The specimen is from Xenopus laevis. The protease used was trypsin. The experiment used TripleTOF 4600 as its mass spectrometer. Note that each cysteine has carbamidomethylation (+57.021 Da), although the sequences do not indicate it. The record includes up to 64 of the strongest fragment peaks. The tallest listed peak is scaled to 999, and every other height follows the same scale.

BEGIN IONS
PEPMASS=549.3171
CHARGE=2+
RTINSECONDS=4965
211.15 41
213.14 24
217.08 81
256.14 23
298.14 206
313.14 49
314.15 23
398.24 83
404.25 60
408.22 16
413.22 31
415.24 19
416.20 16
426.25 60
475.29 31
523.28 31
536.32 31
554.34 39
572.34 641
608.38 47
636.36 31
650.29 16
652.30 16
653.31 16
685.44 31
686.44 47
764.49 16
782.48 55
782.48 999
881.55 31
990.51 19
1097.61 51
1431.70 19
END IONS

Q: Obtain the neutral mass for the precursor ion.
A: Result 1096.620 Da; calc: (m/z − 1.00728) × 2.

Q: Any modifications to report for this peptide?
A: None to report.

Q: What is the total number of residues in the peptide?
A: It contains 11 residues.

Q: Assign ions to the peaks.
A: 404.25 -> y(4) | 475.29 -> y(5) +A | 572.34 -> y(6) +P | 782.48 -> y(8) +PI | 881.55 -> y(9) +V | 217.08 -> b(2) +DT | 298.14 -> b(3)-18

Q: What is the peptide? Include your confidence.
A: DTVPIPASGIK
Estimated probability: 99%

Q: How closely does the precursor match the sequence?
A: Taking 549.3137 as the calculated m/z, the error equals +6.2 ppm.

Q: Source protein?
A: Phosphoenolpyruvate carboxykinase [GTP], mitochondrial (pck2.S, A0A8J0U9L9), residues 121 to 131; the same sequence is also encoded elsewhere (other genes: 1).